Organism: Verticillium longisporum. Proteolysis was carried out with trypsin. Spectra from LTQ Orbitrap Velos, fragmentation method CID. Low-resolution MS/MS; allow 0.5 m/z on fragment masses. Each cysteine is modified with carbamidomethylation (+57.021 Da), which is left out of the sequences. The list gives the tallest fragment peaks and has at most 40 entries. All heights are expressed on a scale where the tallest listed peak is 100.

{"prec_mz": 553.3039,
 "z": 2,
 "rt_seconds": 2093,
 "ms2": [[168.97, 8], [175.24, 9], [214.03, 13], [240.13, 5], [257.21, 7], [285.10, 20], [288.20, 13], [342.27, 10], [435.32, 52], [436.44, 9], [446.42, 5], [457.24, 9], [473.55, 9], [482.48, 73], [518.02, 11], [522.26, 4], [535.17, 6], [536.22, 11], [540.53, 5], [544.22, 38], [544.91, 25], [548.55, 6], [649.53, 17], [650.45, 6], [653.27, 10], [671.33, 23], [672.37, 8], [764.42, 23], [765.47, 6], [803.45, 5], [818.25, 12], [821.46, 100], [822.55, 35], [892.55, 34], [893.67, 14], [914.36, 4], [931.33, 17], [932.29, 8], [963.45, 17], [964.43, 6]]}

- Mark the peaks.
  175.24 = y1 +R, 288.20 = y2 +L, 435.32 = y3 +F, 548.55 = y4 +I, 649.53 = y5 +T, 764.42 = y6 +D, 821.46 = y7 +G, 892.55 = y8 +A, 963.45 = y9 +A, 482.48 = y9(2+), 518.02 = y10(2+) +A, 214.03 = b3 +AAA, 285.10 = b4 +A, 342.27 = b5 +G, 457.24 = b6 +D, 671.33 = b8 +TI, 818.25 = b9 +F, 931.33 = b10 +L, 803.45 = y7-H2O, 653.27 = b8-H2O, 257.21 = a4, 544.22 = precursor-H2O(2+), 436.44 = y3+i, 650.45 = y5+i, 672.37 = b8+i, 765.47 = y6+i, 822.55 = y7+i, 893.67 = y8+i, 932.29 = b10+i, 964.43 = y9+i

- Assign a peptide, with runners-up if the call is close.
  1. AAAAGDTIFLR [0.99]

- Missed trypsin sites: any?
  Count: 0.

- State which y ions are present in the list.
  y1, y2, y3, y4, y5, y6, y7, y8, y9 and y10.

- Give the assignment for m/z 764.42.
  Peak m/z 764.42 -> y6: the last 6 residues (DTIFLR), charge 1+.

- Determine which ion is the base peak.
  Ion: y7. m/z: 821.46. Corresponds to the last 7 residues (GDTIFLR), charge 1+.